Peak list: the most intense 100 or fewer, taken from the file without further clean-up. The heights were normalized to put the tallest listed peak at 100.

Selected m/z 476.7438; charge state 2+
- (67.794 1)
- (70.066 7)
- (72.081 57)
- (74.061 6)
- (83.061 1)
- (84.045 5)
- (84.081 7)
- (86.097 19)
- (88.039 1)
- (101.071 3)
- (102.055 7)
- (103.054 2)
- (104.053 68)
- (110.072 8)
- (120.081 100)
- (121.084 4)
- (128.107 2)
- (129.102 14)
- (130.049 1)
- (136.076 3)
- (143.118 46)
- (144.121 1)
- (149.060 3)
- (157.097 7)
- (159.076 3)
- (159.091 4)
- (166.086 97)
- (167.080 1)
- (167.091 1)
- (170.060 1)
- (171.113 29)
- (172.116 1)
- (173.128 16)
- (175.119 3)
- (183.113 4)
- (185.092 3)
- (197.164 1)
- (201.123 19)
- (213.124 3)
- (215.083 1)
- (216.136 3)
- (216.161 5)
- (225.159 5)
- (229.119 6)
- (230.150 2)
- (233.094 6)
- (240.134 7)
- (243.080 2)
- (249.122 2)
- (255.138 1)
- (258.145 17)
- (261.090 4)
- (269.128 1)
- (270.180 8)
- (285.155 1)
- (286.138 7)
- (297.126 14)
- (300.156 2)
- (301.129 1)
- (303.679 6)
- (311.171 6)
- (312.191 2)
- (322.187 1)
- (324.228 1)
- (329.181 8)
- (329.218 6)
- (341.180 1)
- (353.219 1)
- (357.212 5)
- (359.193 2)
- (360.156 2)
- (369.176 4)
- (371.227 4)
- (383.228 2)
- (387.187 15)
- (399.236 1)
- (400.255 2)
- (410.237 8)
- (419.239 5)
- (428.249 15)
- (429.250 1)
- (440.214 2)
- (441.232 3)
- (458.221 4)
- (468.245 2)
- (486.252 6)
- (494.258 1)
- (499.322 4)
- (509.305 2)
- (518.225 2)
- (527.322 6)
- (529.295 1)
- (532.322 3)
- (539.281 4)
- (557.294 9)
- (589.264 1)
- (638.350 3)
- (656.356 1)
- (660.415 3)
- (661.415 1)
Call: AVVTGVEMF
Probability correct: 0.99
Alternative assignments: n/a
Calculated mass: 951.4736 Da
Mass error: -0.5 ppm
Bonds covered: 7 of 8
Species: Streptococcus mutans
Observed mass: 951.473 Da
Cleavage: one end was not made by the enzyme
Order not fixed by the main ion series: A1-V2
Ion assignments:
166.086	y1
297.126	y2
171.113	b2
270.180	b3
371.227	b4
428.249	b5
527.322	b6
656.356	b7
353.219	b4-18
410.237	b5-18
509.305	b6-18
638.350	b7-18
143.118	a2
400.255	a5
499.322	a6
129.102	internal GV-28
157.097	internal GV
159.076	internal TG
173.128	internal VT-28
183.113	internal VT-18
201.123	internal VT
229.119	internal VE
233.094	internal EM-28
240.134	internal VTG-18
243.080	internal EM-18
258.145	internal VTG
261.090	internal EM
286.138	internal GVE
357.212	internal VVTG
360.156	internal VEM
387.187	internal TGVE
72.081	imm(V)
74.061	imm(T)
84.045	imm(E-18)
102.055	imm(E)
104.053	imm(M)
120.081	imm(F)
121.084	imm(F) 13C
144.121	a2 13C
167.091	y1 13C
172.116	b2 13C
429.250	b5 13C

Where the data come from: Sample source (organism): Streptococcus mutans serotype C. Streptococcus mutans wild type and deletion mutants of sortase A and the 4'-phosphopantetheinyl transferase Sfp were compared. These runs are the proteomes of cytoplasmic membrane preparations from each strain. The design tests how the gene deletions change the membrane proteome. Experimental condition: material: cytoplasmic membrane; medium: Terleckyj defined medium; genotype: wild type. Protease used: trypsin. Recorded on Q Exactive HF.